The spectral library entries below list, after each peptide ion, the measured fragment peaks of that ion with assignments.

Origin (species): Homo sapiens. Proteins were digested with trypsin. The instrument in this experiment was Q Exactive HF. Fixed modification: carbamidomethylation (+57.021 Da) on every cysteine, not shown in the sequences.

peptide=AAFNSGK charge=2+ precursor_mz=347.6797
113.115 : 199
115.087 : 802 a2
120.081 : 815 imm F
129.103 : 637 y1-H2O
136.076 : 727
143.082 : 453 b2
147.113 : 509 y1
154.086 : 276
175.119 : 374
183.077 : 227
197.129 : 309
204.134 : 386 y2
291.167 : 635 y3
405.209 : 435 y4
552.280 : 1000 y5
553.291 : 258
623.320 : 300 y6
Est. probability: 99%

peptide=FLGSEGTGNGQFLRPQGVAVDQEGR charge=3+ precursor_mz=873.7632
110.060 : 69
110.071 : 65
120.080 : 667 imm F
129.102 : 192
136.075 : 192
147.112 : 102
159.112 : 92
175.118 : 127 y1
208.036 : 67
232.140 : 108 y2
233.164 : 717 a2
261.158 : 244 b2
318.179 : 98 b3
489.239 : 265 y4
523.764 : 316
564.310 : 138
614.281 : 78
632.290 : 89
637.283 : 138
646.286 : 375
649.807 : 76
650.309 : 97
656.335 : 137 y12²⁺
681.805 : 535
686.270 : 106
695.271 : 102
712.879 : 68 y13²⁺
730.796 : 155
738.350 : 136
774.370 : 67 y7
777.424 : 73
781.895 : 72
786.418 : 111 y14²⁺
786.909 : 110
801.359 : 63
850.442 : 69 y15²⁺
878.955 : 216 y16²⁺
900.419 : 89
935.973 : 106 y17²⁺
937.388 : 63
949.472 : 120
956.510 : 525
964.485 : 368 y18²⁺
1015.015 : 193 y19²⁺
1029.491 : 79
1034.512 : 72 y20-H2O²⁺
1034.995 : 97
1043.525 : 600 y20²⁺
1046.521 : 1000
1050.461 : 131
1069.604 : 88
1099.555 : 68
1108.048 : 224 y21²⁺
1137.482 : 75
1151.556 : 112 y22²⁺
1155.566 : 182 y11
1159.595 : 126
1171.073 : 104
1171.563 : 184 y23-NH3²⁺
1180.070 : 892 y23²⁺
1181.561 : 110
1230.640 : 87
1232.667 : 77
1434.730 : 89
Est. probability: 90%

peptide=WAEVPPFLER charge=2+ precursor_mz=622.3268
110.071 : 417
115.087 : 94
120.081 : 927 imm F
120.091 : 69
126.055 : 95
129.102 : 499
130.066 : 225
130.087 : 116
133.043 : 86
136.076 : 317
143.118 : 78
147.113 : 209
157.134 : 73
158.097 : 103
159.092 : 561 imm W
169.098 : 88
170.060 : 141
171.150 : 128
173.093 : 76
173.129 : 85
175.119 : 385 y1
183.114 : 92
183.150 : 83
185.166 : 76
199.108 : 129
199.181 : 170
201.124 : 156
213.102 : 92
215.140 : 110
226.155 : 225
227.102 : 299
230.128 : 226 a2
241.098 : 135
243.137 : 71
244.165 : 290
258.123 : 348 b2
266.153 : 75
281.126 : 86
323.210 : 244
340.189 : 179
370.140 : 129
379.714 : 190 y6²⁺
387.165 : 297 b3
395.716 : 73
444.240 : 75
509.272 : 102
558.302 : 130
558.726 : 84
566.366 : 562
661.371 : 120 y5
713.440 : 88
741.399 : 101 y6-NH3
758.420 : 1000 y6
828.518 : 83
857.488 : 151 y7
878.475 : 145
977.548 : 110
986.539 : 254 y8
1018.516 : 96
1048.552 : 71
1057.582 : 163 y9
1058.567 : 84
1105.602 : 105
1242.653 : 87
Est. probability: 99%

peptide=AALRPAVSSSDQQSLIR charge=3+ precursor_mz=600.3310
110.071 : 246
115.087 : 256 a2
120.081 : 246
129.066 : 176
129.102 : 1000
130.086 : 225
136.076 : 536
143.082 : 187 b2
147.076 : 140 int. SS-CO
147.113 : 352
157.061 : 229 int. SS-H2O
169.097 : 198 int. PA
175.072 : 220 int. SS
175.119 : 871 y1
203.066 : 112 int. SD
207.113 : 308
244.094 : 188 int. DQ
275.103 : 331
288.203 : 321 y2
293.113 : 635
326.221 : 112
363.718 : 103 y6-H2O²⁺
401.216 : 113
401.288 : 220 y3
412.268 : 285 b4
488.319 : 914 y4
492.758 : 170
493.250 : 121
509.239 : 139
552.365 : 126 a6
580.358 : 573 b6
616.379 : 780 y5
622.326 : 186
629.338 : 105
643.318 : 139
651.432 : 357 a7
679.428 : 847 b7
687.367 : 127
727.412 : 416 y6-NH3
744.434 : 535 y6
748.449 : 241 b8-H2O
751.366 : 375
766.459 : 403 b8
790.380 : 219
798.397 : 151
815.433 : 102
821.422 : 105
825.504 : 134
828.961 : 106 y15²⁺
830.500 : 104
835.485 : 158 b9-H2O
842.441 : 115 y7-NH3
853.489 : 290 b9
859.464 : 454 y7
862.398 : 221
879.424 : 225
940.529 : 150 b10
946.495 : 345 y8
958.558 : 273
964.448 : 153
1033.531 : 198 y9
1055.554 : 366 b11
1120.559 : 199 y10
1183.611 : 136 b12
Est. probability: 99%

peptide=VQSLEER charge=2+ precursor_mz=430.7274
110.071 : 146
112.087 : 36 imm R-NH3
115.087 : 34
116.071 : 34
117.102 : 338
120.081 : 73
129.102 : 303
130.087 : 96
136.076 : 48
143.118 : 43
145.097 : 25
147.113 : 210
154.086 : 76
155.080 : 27
158.093 : 73 y1-NH3
171.077 : 33
171.113 : 50
172.096 : 37
173.091 : 25
173.129 : 80 int. SL-CO
175.119 : 324 y1
183.113 : 39 int. SL-H2O
187.145 : 172
194.081 : 72
197.129 : 55
199.181 : 27
200.140 : 39 a2
201.123 : 65 int. SL
211.108 : 143 b2-NH3
215.139 : 28
226.119 : 27
228.135 : 148 b2
244.166 : 41
255.146 : 78
257.643 : 51
260.197 : 81
266.155 : 31
269.125 : 31
272.172 : 26
287.136 : 42 y2-NH3
288.197 : 34
304.162 : 247 y2
305.171 : 27
307.177 : 100
372.189 : 135 y6-H2O²⁺
398.166 : 39
415.194 : 36 y3-H2O
416.179 : 25 y3-NH3
433.205 : 123 y3
456.256 : 33
457.259 : 41
484.289 : 28
489.233 : 33
537.768 : 28
546.290 : 109 y4
615.316 : 30 y5-H2O
616.298 : 27 y5-NH3
633.322 : 1000 y5
650.289 : 46
660.371 : 26
726.348 : 27
743.369 : 69 y6-H2O
744.355 : 243 y6-NH3
761.381 : 210 y6
Est. probability: 99%

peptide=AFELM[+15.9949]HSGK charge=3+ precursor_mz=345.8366
110.071 : 165 imm H
112.087 : 36
114.066 : 29
115.087 : 27
116.071 : 39
120.081 : 1000 imm F
128.107 : 24
129.102 : 324 y1-H2O
130.065 : 259
130.086 : 130 y1-NH3
136.076 : 125
143.118 : 115
147.113 : 182 y1
155.082 : 36
158.093 : 97
171.113 : 78
175.089 : 82
175.119 : 378
180.103 : 24
185.090 : 34
186.124 : 27 y2-H2O
191.118 : 242 a2
197.129 : 97
201.104 : 33 b2-H2O
204.134 : 47 y2
215.140 : 82
219.113 : 33 b2
225.098 : 36
229.130 : 73
246.124 : 107
246.157 : 43
249.124 : 88
256.135 : 27
257.092 : 224
260.196 : 33
274.118 : 72
277.118 : 62
284.648 : 25
291.167 : 113 y3
295.658 : 28
300.667 : 55
301.168 : 178
310.179 : 31
317.217 : 48
336.685 : 24
338.183 : 132
368.193 : 97
392.167 : 52
393.175 : 52
394.169 : 46
400.188 : 54 y7-H2O²⁺
410.213 : 31 y4-H2O
416.263 : 391
417.266 : 414
428.226 : 90 y4
493.254 : 27
508.290 : 58
511.265 : 61 y5-CH4SO
575.260 : 51 y5
577.315 : 25
591.315 : 29
624.349 : 52 y6-CH4SO
688.350 : 29 y6
753.390 : 24 y7-CH4SO
Est. probability: 99%